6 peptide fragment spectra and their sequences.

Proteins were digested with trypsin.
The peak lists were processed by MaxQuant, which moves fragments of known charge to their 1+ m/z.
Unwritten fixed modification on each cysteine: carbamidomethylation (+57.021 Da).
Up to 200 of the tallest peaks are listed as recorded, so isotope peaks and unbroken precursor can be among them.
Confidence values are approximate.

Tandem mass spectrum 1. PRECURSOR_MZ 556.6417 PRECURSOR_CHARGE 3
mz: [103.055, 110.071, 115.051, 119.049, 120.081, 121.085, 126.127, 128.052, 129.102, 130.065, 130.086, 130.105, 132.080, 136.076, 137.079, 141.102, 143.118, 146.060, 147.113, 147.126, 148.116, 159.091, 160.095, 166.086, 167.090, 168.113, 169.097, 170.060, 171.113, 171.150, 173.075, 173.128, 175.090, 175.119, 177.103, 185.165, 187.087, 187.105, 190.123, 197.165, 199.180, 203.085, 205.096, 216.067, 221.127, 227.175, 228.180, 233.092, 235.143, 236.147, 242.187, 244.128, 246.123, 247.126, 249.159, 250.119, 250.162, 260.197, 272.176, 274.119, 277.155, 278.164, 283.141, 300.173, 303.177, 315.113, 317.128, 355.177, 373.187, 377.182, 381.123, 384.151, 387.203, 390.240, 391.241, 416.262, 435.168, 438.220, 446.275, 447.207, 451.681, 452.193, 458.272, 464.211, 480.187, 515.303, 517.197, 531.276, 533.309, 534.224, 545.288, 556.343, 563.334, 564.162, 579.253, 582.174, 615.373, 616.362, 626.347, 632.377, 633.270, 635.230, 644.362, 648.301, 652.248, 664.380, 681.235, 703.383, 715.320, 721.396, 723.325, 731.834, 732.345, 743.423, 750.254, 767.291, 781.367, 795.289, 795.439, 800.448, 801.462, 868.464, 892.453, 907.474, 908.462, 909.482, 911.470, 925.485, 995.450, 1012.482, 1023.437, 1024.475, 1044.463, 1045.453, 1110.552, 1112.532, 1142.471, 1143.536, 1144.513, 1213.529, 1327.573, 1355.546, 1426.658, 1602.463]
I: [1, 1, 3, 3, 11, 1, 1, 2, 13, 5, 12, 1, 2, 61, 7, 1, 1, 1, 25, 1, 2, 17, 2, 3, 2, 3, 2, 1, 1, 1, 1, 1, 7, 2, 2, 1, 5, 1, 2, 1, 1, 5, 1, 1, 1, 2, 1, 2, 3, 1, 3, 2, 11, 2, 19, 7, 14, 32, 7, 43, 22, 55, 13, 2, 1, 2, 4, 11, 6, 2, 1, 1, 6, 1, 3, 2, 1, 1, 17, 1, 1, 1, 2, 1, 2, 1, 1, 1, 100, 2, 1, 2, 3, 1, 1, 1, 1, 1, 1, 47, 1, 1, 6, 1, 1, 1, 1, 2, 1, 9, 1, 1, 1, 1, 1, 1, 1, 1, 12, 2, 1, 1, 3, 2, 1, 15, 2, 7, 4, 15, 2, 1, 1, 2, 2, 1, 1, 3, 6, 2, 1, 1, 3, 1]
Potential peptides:
  KDSVTLVGFGTFLQR	0.90
Fragment matches:
120.081: F immonium
121.085: F immonium M+1
166.086: b3++
175.119: y1
244.128: b2
303.177: y2
416.262: y3
531.276: b5
563.334: y4
616.362: a6
626.347: b6-H2O
644.362: b6
664.380: y5
703.383: y6-H2O
721.396: y6
743.423: b7
800.448: b8
868.464: y7
907.474: y8-H2O
908.462: y8-NH3
925.485: y8

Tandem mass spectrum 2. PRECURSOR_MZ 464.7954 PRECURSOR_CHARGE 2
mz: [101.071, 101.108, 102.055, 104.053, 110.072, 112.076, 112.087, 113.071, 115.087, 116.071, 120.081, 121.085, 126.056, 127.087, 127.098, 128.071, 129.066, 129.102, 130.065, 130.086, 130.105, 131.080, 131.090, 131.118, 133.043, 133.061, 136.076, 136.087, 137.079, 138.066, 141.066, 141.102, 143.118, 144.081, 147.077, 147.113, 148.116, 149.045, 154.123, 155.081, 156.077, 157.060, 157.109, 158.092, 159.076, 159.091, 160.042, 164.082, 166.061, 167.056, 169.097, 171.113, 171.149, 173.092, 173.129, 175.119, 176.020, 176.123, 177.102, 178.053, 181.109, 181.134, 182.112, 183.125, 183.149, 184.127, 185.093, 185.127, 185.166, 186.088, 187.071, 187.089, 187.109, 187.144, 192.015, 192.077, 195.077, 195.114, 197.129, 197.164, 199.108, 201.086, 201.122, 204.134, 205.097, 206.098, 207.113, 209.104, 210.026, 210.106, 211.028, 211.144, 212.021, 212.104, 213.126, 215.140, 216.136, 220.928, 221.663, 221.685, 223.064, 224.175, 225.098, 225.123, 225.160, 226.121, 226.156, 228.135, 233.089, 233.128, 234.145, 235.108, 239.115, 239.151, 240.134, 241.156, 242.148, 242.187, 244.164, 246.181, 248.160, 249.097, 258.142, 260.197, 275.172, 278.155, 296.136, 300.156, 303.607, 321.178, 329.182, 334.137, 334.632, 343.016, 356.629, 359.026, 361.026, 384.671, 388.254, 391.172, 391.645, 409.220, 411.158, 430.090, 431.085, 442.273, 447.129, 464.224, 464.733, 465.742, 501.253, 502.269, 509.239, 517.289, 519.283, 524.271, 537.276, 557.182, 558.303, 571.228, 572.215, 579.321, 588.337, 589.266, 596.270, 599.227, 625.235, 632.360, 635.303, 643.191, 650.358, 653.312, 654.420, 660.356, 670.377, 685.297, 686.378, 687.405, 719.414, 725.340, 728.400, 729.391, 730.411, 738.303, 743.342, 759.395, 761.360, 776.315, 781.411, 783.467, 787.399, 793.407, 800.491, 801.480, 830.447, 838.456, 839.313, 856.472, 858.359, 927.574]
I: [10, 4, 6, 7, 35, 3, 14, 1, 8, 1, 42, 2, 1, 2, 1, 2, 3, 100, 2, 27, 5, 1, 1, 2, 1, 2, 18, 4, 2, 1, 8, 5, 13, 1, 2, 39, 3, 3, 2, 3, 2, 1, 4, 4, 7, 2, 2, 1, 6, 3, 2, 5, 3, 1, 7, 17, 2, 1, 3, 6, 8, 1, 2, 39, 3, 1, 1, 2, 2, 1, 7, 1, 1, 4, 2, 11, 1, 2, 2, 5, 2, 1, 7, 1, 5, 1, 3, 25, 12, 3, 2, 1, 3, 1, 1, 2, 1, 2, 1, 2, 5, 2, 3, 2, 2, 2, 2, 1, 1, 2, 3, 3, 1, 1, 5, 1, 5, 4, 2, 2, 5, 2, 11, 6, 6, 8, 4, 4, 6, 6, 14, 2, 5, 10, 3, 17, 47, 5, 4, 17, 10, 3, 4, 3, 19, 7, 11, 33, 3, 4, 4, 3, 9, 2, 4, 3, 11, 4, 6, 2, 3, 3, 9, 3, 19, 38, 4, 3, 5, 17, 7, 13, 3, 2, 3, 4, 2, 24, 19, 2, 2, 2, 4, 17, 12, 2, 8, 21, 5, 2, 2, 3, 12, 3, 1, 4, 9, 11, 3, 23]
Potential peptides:
  KLVAELQK	0.90
Fragment matches:
101.071: Q immonium
101.108: a1
102.055: E immonium
129.102: y1-H2O
130.086: y1-NH3
130.105: y1-H2O M+1
131.090: y1-NH3 M+1
147.113: y1
148.116: y1 M+1
224.175: b2-H2O
225.160: b2-NH3
242.187: b2
258.142: y2-NH3
275.172: y2
388.254: y3
588.337: y5
654.420: b6
670.377: y6-NH3
687.405: y6
783.467: y7-NH3
800.491: y7

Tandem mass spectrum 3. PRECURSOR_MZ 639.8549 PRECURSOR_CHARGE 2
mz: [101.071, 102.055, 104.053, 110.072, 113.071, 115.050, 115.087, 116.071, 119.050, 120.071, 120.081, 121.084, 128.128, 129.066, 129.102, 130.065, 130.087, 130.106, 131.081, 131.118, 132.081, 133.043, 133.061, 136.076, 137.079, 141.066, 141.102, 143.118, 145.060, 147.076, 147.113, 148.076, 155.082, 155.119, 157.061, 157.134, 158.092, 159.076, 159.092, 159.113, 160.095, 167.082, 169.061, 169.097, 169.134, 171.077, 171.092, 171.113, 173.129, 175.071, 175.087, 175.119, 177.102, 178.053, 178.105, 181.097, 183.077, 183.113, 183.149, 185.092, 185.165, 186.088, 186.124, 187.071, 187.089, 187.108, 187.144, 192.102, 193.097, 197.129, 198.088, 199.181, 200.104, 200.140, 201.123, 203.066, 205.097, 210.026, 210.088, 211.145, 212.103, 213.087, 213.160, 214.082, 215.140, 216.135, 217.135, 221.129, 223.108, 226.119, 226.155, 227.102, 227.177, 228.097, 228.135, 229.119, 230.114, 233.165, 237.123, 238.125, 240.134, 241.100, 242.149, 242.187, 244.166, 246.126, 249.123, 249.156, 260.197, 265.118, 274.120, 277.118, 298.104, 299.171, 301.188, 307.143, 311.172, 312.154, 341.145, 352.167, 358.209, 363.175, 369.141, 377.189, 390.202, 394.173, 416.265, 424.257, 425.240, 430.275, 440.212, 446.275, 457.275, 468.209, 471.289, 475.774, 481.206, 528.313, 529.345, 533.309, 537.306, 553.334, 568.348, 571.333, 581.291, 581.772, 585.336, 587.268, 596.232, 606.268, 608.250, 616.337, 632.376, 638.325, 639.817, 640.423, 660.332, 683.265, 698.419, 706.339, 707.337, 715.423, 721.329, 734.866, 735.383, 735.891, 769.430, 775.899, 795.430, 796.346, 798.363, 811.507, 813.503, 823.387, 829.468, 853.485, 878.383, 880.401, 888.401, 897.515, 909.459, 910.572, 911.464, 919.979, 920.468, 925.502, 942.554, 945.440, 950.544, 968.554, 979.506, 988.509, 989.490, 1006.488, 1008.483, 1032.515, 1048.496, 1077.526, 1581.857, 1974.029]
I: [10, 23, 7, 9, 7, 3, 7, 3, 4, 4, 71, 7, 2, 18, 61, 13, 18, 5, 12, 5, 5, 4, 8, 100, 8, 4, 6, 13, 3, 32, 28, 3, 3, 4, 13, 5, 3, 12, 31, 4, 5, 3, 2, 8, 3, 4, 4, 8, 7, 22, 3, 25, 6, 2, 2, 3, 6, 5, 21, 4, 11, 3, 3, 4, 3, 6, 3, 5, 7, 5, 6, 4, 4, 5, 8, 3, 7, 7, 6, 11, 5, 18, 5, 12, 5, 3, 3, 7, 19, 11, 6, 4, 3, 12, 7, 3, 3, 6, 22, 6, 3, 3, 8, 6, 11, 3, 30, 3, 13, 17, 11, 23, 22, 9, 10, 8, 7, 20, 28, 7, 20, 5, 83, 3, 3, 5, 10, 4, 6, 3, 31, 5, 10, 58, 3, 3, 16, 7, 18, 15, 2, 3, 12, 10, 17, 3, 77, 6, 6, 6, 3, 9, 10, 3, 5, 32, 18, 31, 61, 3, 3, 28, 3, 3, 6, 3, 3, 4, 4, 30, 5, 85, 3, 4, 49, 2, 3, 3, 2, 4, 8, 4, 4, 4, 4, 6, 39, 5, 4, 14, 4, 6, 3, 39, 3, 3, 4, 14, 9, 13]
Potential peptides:
  [Gln->pyro-Glu]-QADAVLLGAVGGPK	0.99
Fragment matches:
101.071: Q immonium
129.102: y1-H2O
130.087: y1-NH3
130.106: y1-H2O M+1
147.113: y1
155.082: a2
183.077: b2
212.103: int. GGP
226.155: y2-H2O
228.135: int. GAV
242.149: int. LGA
244.166: y2
298.104: b3
301.188: y3
311.172: int. VGGP
341.145: a4
358.209: y4
369.141: b4
440.212: a5
457.275: y5
468.209: b5
528.313: y6
581.291: b6
585.336: y7
698.419: y8
811.507: y9
910.572: y10

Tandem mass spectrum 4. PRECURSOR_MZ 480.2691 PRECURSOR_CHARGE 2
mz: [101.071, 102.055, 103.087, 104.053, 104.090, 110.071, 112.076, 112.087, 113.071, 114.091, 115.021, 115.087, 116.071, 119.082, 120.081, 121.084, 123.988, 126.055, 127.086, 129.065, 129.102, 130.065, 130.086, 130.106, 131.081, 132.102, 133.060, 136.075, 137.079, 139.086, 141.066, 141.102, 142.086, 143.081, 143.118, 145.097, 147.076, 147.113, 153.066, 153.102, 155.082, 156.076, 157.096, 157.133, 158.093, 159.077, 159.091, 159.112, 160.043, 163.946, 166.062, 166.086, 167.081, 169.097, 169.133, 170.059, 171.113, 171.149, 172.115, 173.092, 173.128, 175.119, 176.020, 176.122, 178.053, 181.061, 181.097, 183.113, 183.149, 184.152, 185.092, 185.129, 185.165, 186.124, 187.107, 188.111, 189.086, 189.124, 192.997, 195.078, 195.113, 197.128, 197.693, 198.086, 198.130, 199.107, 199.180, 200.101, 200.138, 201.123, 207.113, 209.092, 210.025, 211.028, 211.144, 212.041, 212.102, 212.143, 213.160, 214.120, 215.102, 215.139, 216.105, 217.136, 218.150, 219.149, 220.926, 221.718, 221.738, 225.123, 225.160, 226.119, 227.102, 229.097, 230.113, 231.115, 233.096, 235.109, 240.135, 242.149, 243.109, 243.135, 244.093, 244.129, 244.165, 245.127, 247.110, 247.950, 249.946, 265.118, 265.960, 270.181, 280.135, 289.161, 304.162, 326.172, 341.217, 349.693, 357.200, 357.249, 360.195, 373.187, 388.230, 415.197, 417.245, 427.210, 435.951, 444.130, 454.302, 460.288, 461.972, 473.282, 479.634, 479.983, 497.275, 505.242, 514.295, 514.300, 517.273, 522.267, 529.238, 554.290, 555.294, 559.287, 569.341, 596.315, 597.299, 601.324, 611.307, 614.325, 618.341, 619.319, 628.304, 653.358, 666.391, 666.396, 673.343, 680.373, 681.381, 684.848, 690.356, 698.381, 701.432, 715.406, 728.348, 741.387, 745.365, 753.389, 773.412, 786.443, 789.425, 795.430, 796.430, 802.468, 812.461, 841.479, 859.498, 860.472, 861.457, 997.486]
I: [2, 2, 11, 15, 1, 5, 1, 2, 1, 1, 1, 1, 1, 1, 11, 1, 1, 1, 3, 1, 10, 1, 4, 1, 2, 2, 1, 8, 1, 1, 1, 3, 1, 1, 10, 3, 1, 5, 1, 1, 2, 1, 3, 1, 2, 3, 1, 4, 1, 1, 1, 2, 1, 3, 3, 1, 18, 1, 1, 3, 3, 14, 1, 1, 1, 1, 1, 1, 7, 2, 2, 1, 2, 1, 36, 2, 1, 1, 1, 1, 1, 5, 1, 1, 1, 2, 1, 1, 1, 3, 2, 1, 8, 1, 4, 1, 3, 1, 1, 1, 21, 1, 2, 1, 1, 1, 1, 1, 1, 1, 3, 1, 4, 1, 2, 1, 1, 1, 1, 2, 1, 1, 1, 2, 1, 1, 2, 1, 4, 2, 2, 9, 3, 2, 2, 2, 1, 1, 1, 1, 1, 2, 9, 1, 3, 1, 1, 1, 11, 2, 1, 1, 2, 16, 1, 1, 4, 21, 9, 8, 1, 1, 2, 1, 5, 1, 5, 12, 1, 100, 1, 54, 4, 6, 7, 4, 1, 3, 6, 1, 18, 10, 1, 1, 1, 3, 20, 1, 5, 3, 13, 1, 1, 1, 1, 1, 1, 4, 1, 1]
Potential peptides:
  VAVAPPYSR	0.99
Fragment matches:
112.087: R-NH3 immonium
136.075: Y immonium
137.079: Y immonium M+1
143.118: a2
153.102: b2-H2O
158.093: y1-NH3
171.113: b2
172.115: b2 M+1
175.119: y1
176.122: y1 M+1
242.149: int. AVA
245.127: y2-NH3
270.181: b3
341.217: b4
505.242: y4-NH3
522.267: y4
619.319: y5
680.373: b7-H2O
690.356: y6
698.381: b7
789.425: y7

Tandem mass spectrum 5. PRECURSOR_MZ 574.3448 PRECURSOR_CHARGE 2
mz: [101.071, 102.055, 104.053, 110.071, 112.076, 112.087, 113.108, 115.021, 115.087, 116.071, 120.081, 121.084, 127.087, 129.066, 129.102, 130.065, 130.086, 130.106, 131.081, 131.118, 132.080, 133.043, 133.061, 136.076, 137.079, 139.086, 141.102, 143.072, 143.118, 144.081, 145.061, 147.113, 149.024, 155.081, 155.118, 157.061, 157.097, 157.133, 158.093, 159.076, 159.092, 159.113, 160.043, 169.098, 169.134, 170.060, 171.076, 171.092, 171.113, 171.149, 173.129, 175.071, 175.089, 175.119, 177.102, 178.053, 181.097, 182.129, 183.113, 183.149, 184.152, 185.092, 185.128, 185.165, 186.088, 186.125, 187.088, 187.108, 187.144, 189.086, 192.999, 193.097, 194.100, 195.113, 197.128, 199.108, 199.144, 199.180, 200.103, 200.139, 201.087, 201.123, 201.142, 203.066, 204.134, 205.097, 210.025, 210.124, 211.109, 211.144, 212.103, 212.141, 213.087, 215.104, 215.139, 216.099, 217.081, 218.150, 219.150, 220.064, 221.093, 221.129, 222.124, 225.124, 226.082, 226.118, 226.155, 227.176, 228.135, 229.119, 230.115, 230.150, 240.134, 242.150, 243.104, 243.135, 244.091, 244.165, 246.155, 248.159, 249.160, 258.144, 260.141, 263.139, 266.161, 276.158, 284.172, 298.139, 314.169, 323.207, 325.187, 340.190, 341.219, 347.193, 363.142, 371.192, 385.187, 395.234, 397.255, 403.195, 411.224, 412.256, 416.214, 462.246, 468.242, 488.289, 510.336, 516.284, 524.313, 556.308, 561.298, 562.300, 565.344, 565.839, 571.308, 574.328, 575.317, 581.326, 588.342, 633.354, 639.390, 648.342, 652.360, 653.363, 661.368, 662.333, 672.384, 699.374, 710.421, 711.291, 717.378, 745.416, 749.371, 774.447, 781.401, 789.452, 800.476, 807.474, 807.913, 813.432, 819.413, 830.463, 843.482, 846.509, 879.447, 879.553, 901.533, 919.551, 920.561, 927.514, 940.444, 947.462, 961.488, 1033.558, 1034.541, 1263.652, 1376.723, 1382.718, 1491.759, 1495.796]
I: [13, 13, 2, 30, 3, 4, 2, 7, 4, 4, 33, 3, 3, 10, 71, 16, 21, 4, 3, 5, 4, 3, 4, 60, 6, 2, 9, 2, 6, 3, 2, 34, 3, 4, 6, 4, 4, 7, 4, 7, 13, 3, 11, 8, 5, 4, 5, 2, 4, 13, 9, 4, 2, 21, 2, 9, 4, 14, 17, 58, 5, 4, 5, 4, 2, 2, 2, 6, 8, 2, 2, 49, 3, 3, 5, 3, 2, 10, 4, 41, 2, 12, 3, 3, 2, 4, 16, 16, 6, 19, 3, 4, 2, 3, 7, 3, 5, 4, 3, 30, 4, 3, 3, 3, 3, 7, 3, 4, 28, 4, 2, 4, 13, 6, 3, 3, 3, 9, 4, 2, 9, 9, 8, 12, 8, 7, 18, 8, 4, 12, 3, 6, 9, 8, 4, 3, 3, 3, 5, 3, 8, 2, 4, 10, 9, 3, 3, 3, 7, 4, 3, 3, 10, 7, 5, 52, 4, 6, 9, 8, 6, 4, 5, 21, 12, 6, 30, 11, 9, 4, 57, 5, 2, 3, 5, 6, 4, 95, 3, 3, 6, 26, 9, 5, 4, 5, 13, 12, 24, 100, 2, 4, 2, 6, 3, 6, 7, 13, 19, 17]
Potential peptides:
  QVLPAELLHK	0.99
Fragment matches:
101.071: a1
102.055: E immonium
110.071: H immonium
129.102: y1-H2O
130.086: y1-NH3
130.106: y1-H2O M+1
147.113: y1
200.139: a2
201.142: a2 M+1
210.124: b2-H2O
211.109: b2-NH3
228.135: b2
266.161: y2-H2O
284.172: y2
298.139: int. PAE
314.169: int. AEL
323.207: b3-H2O
341.219: b3
395.234: y7-H2O++
397.255: y3
411.224: int. LPAE
510.336: y4
565.344: parent-H2O++
639.390: y5
661.368: int. PAELLH
710.421: y6
807.474: y7
846.509: b8-H2O
920.561: y8

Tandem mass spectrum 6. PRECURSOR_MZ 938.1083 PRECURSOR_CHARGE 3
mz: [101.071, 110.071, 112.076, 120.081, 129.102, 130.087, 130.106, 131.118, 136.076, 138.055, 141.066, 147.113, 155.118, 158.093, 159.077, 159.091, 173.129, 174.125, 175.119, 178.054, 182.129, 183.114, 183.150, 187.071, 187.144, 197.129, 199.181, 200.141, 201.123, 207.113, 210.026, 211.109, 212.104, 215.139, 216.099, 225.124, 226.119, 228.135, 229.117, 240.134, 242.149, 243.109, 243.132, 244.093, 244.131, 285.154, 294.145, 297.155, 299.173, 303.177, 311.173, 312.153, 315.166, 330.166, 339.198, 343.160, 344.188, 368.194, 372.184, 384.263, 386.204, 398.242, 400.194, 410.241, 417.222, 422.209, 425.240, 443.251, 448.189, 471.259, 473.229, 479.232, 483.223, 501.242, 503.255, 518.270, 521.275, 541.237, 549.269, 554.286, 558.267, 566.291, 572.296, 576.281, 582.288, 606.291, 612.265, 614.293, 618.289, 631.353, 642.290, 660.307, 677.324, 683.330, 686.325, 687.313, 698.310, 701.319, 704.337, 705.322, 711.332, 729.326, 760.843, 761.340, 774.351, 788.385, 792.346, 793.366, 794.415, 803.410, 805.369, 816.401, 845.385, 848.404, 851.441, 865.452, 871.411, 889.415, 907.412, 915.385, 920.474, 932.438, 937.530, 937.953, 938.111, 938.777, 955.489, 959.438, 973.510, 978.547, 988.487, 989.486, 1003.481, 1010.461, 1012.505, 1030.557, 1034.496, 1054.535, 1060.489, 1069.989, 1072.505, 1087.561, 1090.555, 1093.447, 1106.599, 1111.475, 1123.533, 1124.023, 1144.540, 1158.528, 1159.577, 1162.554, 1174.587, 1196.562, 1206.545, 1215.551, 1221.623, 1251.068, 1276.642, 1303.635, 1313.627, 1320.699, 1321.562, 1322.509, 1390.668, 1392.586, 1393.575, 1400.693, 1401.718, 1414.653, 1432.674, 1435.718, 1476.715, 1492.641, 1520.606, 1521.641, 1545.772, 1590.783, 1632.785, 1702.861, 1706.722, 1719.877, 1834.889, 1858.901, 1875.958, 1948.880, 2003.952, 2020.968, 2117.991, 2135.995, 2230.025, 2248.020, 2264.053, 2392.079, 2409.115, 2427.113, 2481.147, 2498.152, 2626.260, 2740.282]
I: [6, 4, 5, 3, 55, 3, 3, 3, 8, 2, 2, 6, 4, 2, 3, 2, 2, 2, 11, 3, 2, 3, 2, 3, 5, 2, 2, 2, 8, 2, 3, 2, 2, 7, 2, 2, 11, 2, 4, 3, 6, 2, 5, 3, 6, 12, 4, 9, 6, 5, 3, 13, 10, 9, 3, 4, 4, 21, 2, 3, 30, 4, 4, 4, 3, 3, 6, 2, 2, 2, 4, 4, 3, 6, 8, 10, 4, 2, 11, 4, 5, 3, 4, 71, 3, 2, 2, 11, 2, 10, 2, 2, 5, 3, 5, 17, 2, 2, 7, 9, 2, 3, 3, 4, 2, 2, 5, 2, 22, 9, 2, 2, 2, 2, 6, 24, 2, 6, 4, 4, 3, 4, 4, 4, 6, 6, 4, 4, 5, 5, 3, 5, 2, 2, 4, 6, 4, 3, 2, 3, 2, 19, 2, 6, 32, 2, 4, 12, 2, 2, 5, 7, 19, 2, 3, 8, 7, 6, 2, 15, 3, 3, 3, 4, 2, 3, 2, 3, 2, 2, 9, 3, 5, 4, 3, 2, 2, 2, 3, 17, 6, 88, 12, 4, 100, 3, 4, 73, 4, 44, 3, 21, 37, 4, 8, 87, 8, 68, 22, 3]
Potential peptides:
  ADKAYQDGEDQRDVDQLAYLTNQR	0.99
Fragment matches:
101.071: Q immonium
136.076: Y immonium
158.093: y1-NH3
159.077: a2
175.119: y1
187.071: b2
187.144: int. LT-CO
197.129: int. LT-H2O
200.141: int. KA
215.139: int. LT
216.099: int. TN
242.149: int. QL
243.109: int. NQ
244.093: int. QD
244.131: int. DK
297.155: b3-H2O
303.177: y2
315.166: b3
343.160: int. VDQ
368.194: b4-H2O
386.204: b4
400.194: y3-NH3
417.222: y3
501.242: y4-NH3
518.270: y4
521.275: a5
549.269: b5
631.353: y5
677.324: b6
792.346: b7
794.415: y6
851.441: y14-H2O++
865.452: y7
932.438: parent-NH3+++
938.111: parent+++
1093.447: b10
1106.599: y9
1123.533: y19-H2O++
1124.023: y19-NH3++
1221.623: y10
1313.627: y22++
1320.699: y11
1435.718: y12
1492.641: b13
1702.861: y14-NH3
1706.722: b15
1719.877: y14
1834.889: y15
2003.952: y17-NH3
2020.968: y17
2117.991: y18-H2O
2135.995: y18
2264.053: y19
2409.115: y20-H2O
2427.113: y20
2481.147: y21-NH3
2498.152: y21
2626.260: y22